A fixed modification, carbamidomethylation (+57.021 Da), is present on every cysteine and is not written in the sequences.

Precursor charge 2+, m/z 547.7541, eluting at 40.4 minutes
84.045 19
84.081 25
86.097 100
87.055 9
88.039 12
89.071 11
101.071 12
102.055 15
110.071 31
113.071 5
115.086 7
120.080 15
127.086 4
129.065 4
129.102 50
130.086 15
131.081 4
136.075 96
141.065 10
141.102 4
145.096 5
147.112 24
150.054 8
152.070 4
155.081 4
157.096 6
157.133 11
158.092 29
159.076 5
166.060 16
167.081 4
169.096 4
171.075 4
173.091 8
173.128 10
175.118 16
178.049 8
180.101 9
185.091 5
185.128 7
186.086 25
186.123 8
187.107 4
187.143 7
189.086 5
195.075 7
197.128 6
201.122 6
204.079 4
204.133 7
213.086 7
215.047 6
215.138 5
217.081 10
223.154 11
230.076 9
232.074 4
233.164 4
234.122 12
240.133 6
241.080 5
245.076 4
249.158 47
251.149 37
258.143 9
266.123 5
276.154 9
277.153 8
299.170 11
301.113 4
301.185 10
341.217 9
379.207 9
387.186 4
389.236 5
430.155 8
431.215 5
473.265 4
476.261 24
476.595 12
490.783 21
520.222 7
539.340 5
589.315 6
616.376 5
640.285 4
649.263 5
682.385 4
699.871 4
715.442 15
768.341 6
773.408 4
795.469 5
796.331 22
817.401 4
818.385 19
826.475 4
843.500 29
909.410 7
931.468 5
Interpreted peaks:
86.10 imm. L/I
129.10 y1-18
158.09 a2
186.09 b2
84.08 imm. K-17
147.11 y1
796.33 y6
84.05 imm. E-18
120.08 imm. F
102.06 imm. E
130.09 y1-17
88.04 imm. D
299.17 b3
276.15 y2
258.14 y2-18
87.06 a1
909.41 y7
520.22 y4
649.26 y5
387.19 y3-18
Suggested sequence: NAIFEDEEK
Posterior probability: 99%
Formula: C47H71N11O19
Calculated monoisotopic mass: 1093.4928 Da
Precursor error: +0.8 ppm
Share of listed intensity explained: 34%
From protein: Golgi associated, gamma adaptin ear containing, ARF binding protein 1 (GGA1, A0A671UX14)
Position in protein: 166-174
Organism: Sparus aurata
Stretches of unproven order: N1-A2, D6-E7

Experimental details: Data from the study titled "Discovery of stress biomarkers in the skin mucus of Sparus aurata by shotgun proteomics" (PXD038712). In terms of species, the sample is from Sparus aurata. Sample conditions: material: skin mucus; treatment: hypoxia. Protease for the digest: trypsin. The mass spectrometer was Q Exactive.